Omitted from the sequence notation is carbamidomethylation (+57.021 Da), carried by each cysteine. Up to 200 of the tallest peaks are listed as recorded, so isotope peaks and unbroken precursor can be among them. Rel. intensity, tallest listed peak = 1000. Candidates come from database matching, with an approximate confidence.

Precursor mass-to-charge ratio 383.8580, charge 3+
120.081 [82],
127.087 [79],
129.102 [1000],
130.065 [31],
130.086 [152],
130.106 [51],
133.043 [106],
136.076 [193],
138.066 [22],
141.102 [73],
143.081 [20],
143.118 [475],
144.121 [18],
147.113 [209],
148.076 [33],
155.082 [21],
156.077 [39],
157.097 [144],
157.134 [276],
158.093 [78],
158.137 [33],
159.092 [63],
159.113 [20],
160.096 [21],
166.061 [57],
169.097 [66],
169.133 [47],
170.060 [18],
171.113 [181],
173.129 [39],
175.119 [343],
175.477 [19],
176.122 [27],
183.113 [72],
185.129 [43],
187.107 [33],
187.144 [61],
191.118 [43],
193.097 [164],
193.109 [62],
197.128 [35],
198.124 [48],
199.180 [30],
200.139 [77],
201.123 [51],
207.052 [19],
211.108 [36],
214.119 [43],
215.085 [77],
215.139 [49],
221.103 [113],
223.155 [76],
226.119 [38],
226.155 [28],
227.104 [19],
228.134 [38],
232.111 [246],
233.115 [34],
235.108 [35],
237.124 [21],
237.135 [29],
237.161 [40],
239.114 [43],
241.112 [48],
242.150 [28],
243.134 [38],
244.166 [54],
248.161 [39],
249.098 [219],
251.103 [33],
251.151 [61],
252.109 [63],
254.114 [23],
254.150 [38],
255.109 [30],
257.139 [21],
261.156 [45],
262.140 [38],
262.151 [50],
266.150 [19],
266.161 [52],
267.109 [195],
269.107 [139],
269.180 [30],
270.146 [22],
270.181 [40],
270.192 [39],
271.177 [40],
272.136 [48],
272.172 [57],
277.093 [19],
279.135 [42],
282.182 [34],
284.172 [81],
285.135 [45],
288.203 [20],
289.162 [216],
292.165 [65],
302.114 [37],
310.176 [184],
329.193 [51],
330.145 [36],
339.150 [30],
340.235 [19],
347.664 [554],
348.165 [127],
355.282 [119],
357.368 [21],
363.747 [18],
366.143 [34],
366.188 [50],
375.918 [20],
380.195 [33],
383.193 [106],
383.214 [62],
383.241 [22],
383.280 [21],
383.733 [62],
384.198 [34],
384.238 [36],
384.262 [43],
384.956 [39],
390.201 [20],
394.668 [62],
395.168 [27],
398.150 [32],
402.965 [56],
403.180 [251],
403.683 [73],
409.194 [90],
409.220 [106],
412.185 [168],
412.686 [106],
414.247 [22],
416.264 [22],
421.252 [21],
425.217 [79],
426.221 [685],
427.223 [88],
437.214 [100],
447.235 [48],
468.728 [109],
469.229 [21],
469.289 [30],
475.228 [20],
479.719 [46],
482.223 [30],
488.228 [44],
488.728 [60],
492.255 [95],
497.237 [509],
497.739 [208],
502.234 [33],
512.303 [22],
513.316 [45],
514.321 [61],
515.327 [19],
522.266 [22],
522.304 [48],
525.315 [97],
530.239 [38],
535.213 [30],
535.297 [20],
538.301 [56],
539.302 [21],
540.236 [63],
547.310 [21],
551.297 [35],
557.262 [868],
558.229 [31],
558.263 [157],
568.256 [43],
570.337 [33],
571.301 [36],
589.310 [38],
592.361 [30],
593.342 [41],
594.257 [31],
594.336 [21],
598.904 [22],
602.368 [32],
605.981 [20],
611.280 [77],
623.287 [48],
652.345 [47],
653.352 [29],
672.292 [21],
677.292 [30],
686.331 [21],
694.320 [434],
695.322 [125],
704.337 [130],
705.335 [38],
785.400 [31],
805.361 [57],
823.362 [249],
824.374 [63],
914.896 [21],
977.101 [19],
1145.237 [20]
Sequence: (carb)-LGLEHMHNR (confidence 0.99)
Molecular formula: C47H76N18O14S; Share of listed intensity explained: 53%; Measured neutral mass: 1148.552 Da; Order taken from the database: none
Peak identities: 175.119: y1; 289.162: y2; 426.221: y3; 557.262: y4; 279.135: y4 2+; 694.320: y5; 347.664: y5 2+; 823.362: y6; 412.185: y6 2+; 468.728: y7 2+; 497.237: y8 2+; 157.097: b1; 214.119: b2; 488.228: b8 2+; 158.093: y1-NH3; 272.136: y2-NH3; 409.194: y3-NH3; 540.236: y4-NH3; 677.292: y5-NH3; 339.150: y5-NH3 2+; 403.180: y6-H2O 2+; 488.728: y8-NH3 2+; 129.102: a1; 143.118: internal-GL-CO; 171.113: internal-GL; 215.139: internal-LE-CO; 239.114: internal-EH-CO; 241.112: internal-HM-CO; 243.134: internal-LE; 249.098: internal-EH-H2O; 252.109: internal-HN; 267.109: internal-EH; 269.107: internal-HM; 380.195: internal-LEH; 398.150: internal-EHM; 437.214: internal-GLEH; 130.106: a1 isotope; 144.121: internal-GL-CO isotope; 176.122: y1 isotope; 348.165: y5 2+ isotope; 403.683: y6-H2O 2+ isotope; 412.686: y6 2+ isotope; 427.223: y3 isotope; 469.229: y7 2+ isotope; 497.739: y8 2+ isotope; 558.263: y4 isotope; 695.322: y5 isotope

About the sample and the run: Source organism: Homo sapiens. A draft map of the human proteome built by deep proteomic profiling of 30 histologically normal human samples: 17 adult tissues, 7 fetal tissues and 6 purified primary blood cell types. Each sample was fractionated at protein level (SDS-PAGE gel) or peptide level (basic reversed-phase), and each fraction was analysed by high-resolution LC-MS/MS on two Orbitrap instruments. Sample details: clinical group: histologically normal; time: adult; material: monocytes; extract: basic reversed-phase peptide fractionation; method: basic reversed-phase fractionation, LTQ Orbitrap Elite; fraction: 07. Which fragmentation method? HCD.